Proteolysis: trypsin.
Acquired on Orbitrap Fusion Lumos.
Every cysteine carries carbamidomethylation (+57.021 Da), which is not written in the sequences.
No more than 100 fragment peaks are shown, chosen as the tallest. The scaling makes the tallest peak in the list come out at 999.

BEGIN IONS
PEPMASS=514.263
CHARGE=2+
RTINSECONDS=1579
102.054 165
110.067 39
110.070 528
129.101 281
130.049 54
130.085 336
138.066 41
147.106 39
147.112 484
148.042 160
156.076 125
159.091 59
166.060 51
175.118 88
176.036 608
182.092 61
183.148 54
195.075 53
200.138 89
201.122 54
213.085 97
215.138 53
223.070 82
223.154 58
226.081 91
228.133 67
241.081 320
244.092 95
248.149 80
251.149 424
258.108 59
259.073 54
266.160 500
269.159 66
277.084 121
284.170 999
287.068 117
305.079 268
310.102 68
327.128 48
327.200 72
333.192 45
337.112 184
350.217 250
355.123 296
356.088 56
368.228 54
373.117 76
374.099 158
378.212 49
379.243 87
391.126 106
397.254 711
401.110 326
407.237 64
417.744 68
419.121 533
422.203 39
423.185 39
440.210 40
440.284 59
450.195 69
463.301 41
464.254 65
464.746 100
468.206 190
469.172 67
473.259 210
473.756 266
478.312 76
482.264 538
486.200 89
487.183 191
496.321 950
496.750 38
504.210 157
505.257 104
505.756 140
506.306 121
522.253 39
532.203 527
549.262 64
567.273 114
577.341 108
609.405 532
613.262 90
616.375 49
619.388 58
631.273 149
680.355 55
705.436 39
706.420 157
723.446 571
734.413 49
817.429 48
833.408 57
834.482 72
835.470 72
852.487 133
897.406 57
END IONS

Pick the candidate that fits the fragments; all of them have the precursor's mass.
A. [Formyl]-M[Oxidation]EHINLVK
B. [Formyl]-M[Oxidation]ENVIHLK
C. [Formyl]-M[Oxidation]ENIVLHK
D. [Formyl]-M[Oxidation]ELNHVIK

Pick C, [Formyl]-M[Oxidation]ENIVLHK. b and y ions matched to peaks: 5 for A, 9 for B, 12 for C and 7 for D.

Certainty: 90%
Fragment annotation: 147.112 (y(1)) | 284.170 (y(2)) | 397.254 (y(3)) | 496.321 (y(4)) | 609.405 (y(5)) | 723.446 (y(6)) | 852.487 (y(7)) | 176.036 (b(1)) | 305.079 (b(2)) | 419.121 (b(3)) | 532.203 (b(4)) | 631.273 (b(5)) | 129.101 (y(1)-H2O) | 130.085 (y(1)-NH3) | 266.160 (y(2)-H2O) | 379.243 (y(3)-H2O) | 478.312 (y(4)-H2O) | 706.420 (y(6)-NH3) | 834.482 (y(7)-H2O) | 835.470 (y(7)-NH3) | 417.744 (y(7)-H2O^2) | 241.081 (b(2)-CH4SO) | 287.068 (b(2)-H2O) | 355.123 (b(3)-CH4SO) | 401.110 (b(3)-H2O) | 468.206 (b(4)-CH4SO) | 567.273 (b(5)-CH4SO) | 613.262 (b(5)-H2O) | 680.355 (b(6)-CH4SO) | 148.042 (a(1)) | 277.084 (a(2)) | 391.126 (a(3)) | 504.210 (a(4)) | 482.264 (prec-CH4SO^2) | 505.257 (prec-H2O^2) | 200.138 (internal NI-CO) | 223.154 (internal LH-CO) | 226.081 (internal EN-H2O) | 228.133 (internal NI) | 244.092 (internal EN) | 251.149 (internal LH) | 327.200 (internal NIV) | 350.217 (internal VLH) | 440.284 (internal NIVL) | 463.301 (internal IVLH) | 102.054 (Imm-E) | 110.070 (Imm-H)